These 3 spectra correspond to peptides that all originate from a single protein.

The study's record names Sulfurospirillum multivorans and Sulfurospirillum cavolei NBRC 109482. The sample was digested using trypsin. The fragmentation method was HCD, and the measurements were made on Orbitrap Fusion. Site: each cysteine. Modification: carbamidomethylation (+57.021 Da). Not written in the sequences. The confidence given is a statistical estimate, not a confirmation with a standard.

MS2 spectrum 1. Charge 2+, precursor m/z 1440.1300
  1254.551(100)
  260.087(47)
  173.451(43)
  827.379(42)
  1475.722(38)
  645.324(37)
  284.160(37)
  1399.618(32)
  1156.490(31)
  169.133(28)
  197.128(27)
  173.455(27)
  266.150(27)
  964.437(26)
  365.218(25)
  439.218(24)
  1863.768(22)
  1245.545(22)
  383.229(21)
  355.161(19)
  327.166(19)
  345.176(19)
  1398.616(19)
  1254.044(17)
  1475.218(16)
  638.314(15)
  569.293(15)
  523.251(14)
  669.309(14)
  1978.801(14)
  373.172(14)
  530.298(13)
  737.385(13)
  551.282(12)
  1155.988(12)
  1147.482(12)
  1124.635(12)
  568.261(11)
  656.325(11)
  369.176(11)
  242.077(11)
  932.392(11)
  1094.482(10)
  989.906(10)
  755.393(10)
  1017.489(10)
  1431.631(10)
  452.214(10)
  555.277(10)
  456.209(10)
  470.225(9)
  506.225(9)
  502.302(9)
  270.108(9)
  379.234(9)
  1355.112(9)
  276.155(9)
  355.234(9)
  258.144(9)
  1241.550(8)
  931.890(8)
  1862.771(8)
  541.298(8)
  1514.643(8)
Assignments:
m/z 242.08: b3-H2O
m/z 258.14: y2-H2O
m/z 260.09: b3
m/z 266.15: int PVS-H2O
m/z 276.16: y2
m/z 284.16: int PVS
m/z 345.18: a4
m/z 355.16: b4-H2O
m/z 373.17: b4
m/z 383.23: int PVSV
m/z 439.22: y3
m/z 452.21: b5-H2O
m/z 470.23: b5
m/z 530.30: int PVSVF
m/z 541.30: a6
m/z 551.28: b6-H2O
m/z 568.26: y4
m/z 569.29: b6
m/z 638.31: b7-H2O
m/z 645.32: int PVSVFN[+0.9840]
m/z 656.33: b7
m/z 669.31: y5
m/z 737.39: b8-H2O
m/z 755.39: b8
m/z 827.38: y7
m/z 931.89: y16(2+)
m/z 932.39: y16(2+)+i
m/z 964.44: y8
m/z 1017.49: b10
m/z 1155.99: y20(2+)
m/z 1156.49: y20(2+)+i
m/z 1245.55: y22-NH3(2+)
m/z 1254.04: y22(2+)
m/z 1398.62: y12
m/z 1862.77: y16
ID: GDSLPVSVFN[+0.9840]GYEDGTFEHGTTEYEK
P(correct): 95%

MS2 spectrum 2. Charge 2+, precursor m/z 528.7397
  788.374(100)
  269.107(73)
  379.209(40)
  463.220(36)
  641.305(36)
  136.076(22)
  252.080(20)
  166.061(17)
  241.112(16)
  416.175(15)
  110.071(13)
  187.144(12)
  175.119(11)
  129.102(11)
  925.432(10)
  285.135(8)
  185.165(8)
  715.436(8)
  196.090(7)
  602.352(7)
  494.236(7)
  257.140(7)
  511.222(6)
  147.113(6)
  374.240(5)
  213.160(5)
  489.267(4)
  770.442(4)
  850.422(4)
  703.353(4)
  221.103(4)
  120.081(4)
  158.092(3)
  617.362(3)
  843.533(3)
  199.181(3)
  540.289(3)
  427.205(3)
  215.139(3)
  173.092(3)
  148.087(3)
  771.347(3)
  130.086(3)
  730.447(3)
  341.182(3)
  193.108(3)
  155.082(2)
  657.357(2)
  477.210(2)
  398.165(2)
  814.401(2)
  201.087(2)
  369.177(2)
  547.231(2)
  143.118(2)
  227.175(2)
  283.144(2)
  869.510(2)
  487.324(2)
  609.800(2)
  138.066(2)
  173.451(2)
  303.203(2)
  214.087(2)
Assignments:
m/z 110.07: immonium H
m/z 120.08: immonium F
m/z 158.09: y1-NH3
m/z 175.12: y1
m/z 241.11: a2
m/z 257.14: int HF-CO
m/z 269.11: b2
m/z 285.14: int HF
m/z 379.21: y3
m/z 398.17: b3-H2O
m/z 416.18: b3
m/z 463.22: y7(2+)
m/z 477.21: y4-NH3
m/z 494.24: y4
m/z 547.23: int HFFD
m/z 641.31: y5
m/z 771.35: y6-NH3
m/z 788.37: y6
m/z 925.43: y7
ID: MHFFDGFR
P(correct): 99%

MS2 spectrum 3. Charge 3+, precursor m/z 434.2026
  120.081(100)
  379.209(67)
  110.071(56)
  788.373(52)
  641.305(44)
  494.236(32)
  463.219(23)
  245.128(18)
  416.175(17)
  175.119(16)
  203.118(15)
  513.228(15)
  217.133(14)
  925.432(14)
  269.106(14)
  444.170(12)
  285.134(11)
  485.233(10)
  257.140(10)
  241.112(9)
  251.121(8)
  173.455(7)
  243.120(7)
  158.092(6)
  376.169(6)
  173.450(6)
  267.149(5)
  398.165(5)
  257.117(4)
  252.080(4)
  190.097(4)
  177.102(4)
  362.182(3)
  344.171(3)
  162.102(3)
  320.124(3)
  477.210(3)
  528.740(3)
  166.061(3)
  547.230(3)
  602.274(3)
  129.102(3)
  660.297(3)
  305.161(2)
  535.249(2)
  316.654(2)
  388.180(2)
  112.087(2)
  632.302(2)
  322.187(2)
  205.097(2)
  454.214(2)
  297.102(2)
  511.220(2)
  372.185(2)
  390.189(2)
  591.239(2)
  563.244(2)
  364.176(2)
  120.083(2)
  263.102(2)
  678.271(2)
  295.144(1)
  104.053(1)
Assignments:
m/z 104.05: immonium M
m/z 110.07: immonium H
m/z 112.09: immonium R-NH3
m/z 120.08: immonium F
m/z 158.09: y1-NH3
m/z 175.12: y1
m/z 177.10: int GF-CO
m/z 205.10: int GF
m/z 217.13: a2
m/z 241.11: int MH-CO
m/z 245.13: b2
m/z 257.12: b4(2+)
m/z 257.14: int HF-CO
m/z 263.10: int FD
m/z 267.15: int FF-CO
m/z 269.11: int MH
m/z 285.13: int HF
m/z 295.14: int FF
m/z 305.16: y2-NH3
m/z 320.12: int FDG
m/z 322.19: y2
m/z 362.18: y3-NH3
m/z 376.17: b3
m/z 379.21: y3
m/z 416.18: int FMH
m/z 454.21: y7-H2O(2+)
m/z 463.22: y7(2+)
m/z 477.21: y4-NH3
m/z 485.23: a4
m/z 494.24: y4
m/z 513.23: b4
m/z 528.74: y8(2+)
m/z 547.23: int HFFD
m/z 563.24: int FMHF
m/z 602.27: y9(2+)
m/z 632.30: a5
m/z 641.31: y5
m/z 660.30: b5
m/z 788.37: y6
m/z 925.43: y7
ID: PFMHFFDGFR
P(correct): 99%

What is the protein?
Pyruvate-ferredoxin/flavodoxin oxidoreductase (por, A0AA86AQI5, Sulfurospirillum multivorans).

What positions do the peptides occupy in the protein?
PFMHFFDGFR (166-175), MHFFDGFR (168-175), GDSLPVSVFNGYEDGTFEHGTTEYEK (653-678).

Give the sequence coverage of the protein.
36 of 1187 residues, which is 3%.